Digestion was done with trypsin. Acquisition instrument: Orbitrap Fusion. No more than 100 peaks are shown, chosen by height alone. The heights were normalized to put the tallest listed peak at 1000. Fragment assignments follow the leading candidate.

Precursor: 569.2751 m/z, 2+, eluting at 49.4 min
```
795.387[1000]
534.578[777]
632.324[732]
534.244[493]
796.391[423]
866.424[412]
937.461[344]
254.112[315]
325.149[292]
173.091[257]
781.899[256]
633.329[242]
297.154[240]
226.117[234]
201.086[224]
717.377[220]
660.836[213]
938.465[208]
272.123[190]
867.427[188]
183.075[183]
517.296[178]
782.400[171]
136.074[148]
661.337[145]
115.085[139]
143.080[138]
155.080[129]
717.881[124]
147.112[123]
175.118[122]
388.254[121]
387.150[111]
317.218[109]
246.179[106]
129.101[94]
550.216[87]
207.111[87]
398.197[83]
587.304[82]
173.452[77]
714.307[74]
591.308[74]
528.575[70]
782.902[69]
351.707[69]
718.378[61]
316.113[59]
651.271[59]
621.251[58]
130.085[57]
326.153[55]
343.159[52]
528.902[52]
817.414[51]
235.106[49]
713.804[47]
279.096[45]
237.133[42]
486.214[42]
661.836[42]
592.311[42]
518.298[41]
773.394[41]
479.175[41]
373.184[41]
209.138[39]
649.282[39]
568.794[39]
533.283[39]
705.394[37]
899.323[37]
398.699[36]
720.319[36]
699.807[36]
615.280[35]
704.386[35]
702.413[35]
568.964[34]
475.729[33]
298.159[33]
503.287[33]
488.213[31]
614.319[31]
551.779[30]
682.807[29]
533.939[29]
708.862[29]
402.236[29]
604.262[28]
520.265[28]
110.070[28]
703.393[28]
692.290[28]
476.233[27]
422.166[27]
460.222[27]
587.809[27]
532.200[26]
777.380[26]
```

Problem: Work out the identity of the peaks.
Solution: y1 +K 147.112 | y2 +V 246.179 | y3 +A 317.218 | y4 +A 388.254 | y5 +E 517.296 | y6 +D 632.324 | y7 +Y 795.387 | y7++ 398.197 | y8 +A 866.424 | y9 +A 937.461 | b2 +EA 201.086 | b3 +A 272.123 | b4 +A 343.159 | b6 +YD 621.251 | y1-H2O 129.101 | y1-NH3 130.085 | y6-H2O 614.319 | y7-H2O 777.380 | y9-H2O++ 460.222 | b2-H2O 183.075 | b3-H2O 254.112 | b4-H2O 325.149 | b5-H2O 488.213 | a2 173.091 | int(AA-CO) 115.085 | int(AA) 143.080 | int(AY-CO) 207.111 | int(AY) 235.106 | int(YD) 279.096 | int(DEA) 316.113 | int(DEAA) 387.150 | int(AYDE) 479.175 | imm. Y 136.074 | b4-H2O isotope 326.153 | y7++ isotope 398.699 | y5 isotope 518.298 | y6 isotope 633.329 | y7 isotope 796.391 | y8 isotope 867.427 | y9 isotope 938.465

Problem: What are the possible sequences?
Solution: EAAAYDEAAVK
Estimated confidence: 0.99

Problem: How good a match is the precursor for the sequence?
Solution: The calculated m/z is 569.2748, so the error is +0.6 ppm.